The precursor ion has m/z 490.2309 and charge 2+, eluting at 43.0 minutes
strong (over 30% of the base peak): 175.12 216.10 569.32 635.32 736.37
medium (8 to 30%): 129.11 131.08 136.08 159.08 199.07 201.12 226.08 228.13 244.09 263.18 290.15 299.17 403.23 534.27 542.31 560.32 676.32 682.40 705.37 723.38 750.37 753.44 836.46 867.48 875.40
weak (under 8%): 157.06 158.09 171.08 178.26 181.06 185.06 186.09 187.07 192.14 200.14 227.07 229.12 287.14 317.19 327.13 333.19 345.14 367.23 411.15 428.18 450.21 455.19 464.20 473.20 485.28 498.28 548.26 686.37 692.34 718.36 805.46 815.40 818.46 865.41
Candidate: NETTMIDR
Chance of being right: 99%
Competing matches: none close
Elemental formula: C38H66N12O16S
Error: +3.3 ppm
Organism: Rhizobium etli
Measured neutral mass: 978.447 Da
Stretches of unproven order: none
Matched peaks: y1+ at 175.12 | y2+ at 290.15 | y3+ at 403.23 | y4+ at 534.27 | y5+ at 635.32 | y6+ at 736.37 | y7+ at 865.41 | b2+ at 244.09 | b3+ at 345.14 | y1-NH3+ at 158.09 | y6-H2O+ at 718.36 | b2-H2O+ at 226.08 | b2-NH3+ at 227.07 | b3-H2O+ at 327.13 | b4-H2O+ at 428.18 | a2+ at 216.10 | internal ID-CO at 201.12 | internal ID at 229.12
Probable second peptide in the scan: INAIASVHR [z=2] - b2+ at 228.13 | b3+ at 299.17 | y4+ at 498.28 | y5+ at 569.32 | y6+ at 682.40 | y7+ at 753.44 | y8+ at 867.48

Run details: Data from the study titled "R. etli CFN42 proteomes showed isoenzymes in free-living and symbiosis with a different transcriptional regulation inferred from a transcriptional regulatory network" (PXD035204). Sample from Rhizobium etli CFN 42. Sample details: strain: CFN42; material: free-living cells; setting: free-living culture; time: 6 h growth; medium: minimal medium with ammonium chloride and succinate. The protein sample was treated with trypsin for digestion. Fragmentation: HCD; instrument: LTQ.